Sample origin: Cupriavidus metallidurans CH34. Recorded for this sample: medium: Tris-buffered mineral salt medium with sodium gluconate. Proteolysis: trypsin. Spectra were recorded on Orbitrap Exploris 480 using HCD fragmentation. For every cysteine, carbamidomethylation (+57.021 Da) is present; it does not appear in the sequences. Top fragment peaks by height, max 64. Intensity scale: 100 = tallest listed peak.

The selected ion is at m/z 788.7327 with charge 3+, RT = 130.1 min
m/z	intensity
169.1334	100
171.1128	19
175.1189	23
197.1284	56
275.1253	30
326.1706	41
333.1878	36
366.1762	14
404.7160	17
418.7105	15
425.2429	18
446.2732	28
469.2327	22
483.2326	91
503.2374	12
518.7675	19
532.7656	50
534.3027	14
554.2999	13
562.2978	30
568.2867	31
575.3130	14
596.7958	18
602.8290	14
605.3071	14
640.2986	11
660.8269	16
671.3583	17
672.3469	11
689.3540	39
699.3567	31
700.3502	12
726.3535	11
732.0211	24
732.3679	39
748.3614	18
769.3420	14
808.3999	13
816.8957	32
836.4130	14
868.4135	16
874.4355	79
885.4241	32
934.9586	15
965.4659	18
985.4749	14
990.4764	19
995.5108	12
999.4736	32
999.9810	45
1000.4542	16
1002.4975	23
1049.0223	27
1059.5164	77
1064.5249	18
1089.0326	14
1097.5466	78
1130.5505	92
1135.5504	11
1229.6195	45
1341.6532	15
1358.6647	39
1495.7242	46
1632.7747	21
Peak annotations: 169.1334 (int PV-28) | 1130.5505 (y_11) | 874.4355 (y_8) | 1097.5466 (y_20(2+)) | 1059.5164 (y_10) | 197.1284 (int PV) | 1495.7242 (y_14) | 999.9810 (y_18(2+) 13C) | 1229.6195 (y_12) | 326.1706 (int PVE) | 689.3540 (y_6) | 1358.6647 (y_13) | 333.1878 (y_3) | 816.8957 (y_15(2+)) | 999.4736 (y_18(2+)) | 885.4241 (y_16(2+)) | 699.3567 (int PVEVHH) | 568.2867 (b_10(2+)) | 275.1253 (int HH) | 562.2978 (int PVEVH) | 446.2732 (y_4) | 1049.0223 (y_19(2+)) | 175.1189 (y_1) | 1002.4975 (y_9) | 1632.7747 (y_15) | 990.4764 (y_18-18(2+)) | 171.1128 (b_2) | 748.3614 (y_14(2+)) | 1341.6532 (y_13-17) | 934.9586 (y_17(2+)) | 1089.0326 (y_20-17(2+)) | 985.4749 (y_9-17) | 575.3130 (y_5) | 366.1762 (int EVH) | 503.2374 (int EVHH) | 1135.5504 (b_10)
Candidates, best first:
1. GIPVEVHHHEVAGQGQNEIGTR (prob. 99%)
Modified residues: none; Formula: C100H158N34O33; Theoretical neutral mass: 2363.1731 Da; Matched intensity: 69%; Bond coverage: 18 of 21; Organism: Cupriavidus metallidurans; Observed mass: 2363.176 Da; Termini: one end was not made by the enzyme; Order not shown by the fragments: G1-I2, G15-Q16, G20-T21